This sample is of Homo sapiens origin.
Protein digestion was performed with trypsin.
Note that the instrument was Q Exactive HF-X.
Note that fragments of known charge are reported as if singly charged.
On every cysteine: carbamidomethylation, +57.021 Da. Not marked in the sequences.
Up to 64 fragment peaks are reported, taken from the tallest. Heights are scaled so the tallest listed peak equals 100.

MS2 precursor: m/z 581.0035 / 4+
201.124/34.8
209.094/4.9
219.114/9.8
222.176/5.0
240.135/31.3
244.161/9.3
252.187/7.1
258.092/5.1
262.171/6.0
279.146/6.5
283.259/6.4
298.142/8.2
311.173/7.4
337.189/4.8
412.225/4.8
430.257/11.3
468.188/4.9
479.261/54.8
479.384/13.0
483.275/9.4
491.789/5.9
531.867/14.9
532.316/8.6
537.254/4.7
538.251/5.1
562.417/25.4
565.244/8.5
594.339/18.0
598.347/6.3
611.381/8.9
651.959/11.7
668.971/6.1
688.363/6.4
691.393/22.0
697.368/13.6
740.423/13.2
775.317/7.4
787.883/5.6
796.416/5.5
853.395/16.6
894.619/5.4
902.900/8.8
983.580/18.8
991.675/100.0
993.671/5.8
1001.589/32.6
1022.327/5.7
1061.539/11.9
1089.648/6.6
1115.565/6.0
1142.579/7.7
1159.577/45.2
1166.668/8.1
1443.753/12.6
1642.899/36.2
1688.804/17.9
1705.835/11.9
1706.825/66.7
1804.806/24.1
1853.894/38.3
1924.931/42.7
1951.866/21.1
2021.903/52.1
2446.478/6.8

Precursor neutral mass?
Taking the proton mass 1.00728 off the m/z and then multiplying by 4 gives 2319.985 Da.

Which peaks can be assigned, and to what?
ion	m/z
y2 +AK[+4.0251]	222.18
y4 +PC	479.26
y4^2+	240.14
y5 +K[+4.0251]	611.38
y6 +E	740.42
y8 +EK[+4.0251]	1001.59
b2 +SL	201.12
y8-18	983.58
y12-98^2+	697.37
y15-98	1804.81
y15-98^2+	902.90
y16-98	1951.87

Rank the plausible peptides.
SLAFDS[+79.9663]EHS[+79.9663]ADEK[+4.0251]EK[+4.0251]PCAK[+4.0251] - 98%

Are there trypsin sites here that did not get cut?
None.

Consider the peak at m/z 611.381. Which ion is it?
The m/z 611.381 peak is y5, meaning the last 5 residues (KPCAK), charge 1+.

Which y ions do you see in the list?
y2, y4, y5, y6 and y8.

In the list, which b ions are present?
b2.